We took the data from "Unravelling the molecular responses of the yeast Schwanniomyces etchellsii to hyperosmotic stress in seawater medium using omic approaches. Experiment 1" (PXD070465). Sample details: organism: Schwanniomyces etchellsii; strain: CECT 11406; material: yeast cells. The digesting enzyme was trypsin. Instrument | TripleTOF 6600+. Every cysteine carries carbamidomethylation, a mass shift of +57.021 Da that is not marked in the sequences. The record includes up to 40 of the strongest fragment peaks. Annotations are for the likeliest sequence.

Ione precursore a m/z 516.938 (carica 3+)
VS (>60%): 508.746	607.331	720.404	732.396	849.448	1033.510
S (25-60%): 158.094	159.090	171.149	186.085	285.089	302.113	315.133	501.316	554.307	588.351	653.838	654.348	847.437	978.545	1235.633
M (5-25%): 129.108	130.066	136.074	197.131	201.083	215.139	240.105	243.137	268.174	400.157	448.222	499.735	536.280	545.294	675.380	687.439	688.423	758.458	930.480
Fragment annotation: 758.458 [y7]; 978.545 [y9]; 1235.633 [y11]; 653.838 [y12^2+]; 243.137 [b2]; 545.294 [y10-NH3^2+]; 215.139 [a2]; 136.074 [imm(Y)]
Peptide: ELAEQGYAGVEVRK (probable)
Mods: none
Backbone bonds with an ion: 4 of 13
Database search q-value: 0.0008
Observed mass: 1547.792 Da
Order not fixed by the main ion series: E1-L2, E4-Q5, G6-Y7, A8-K14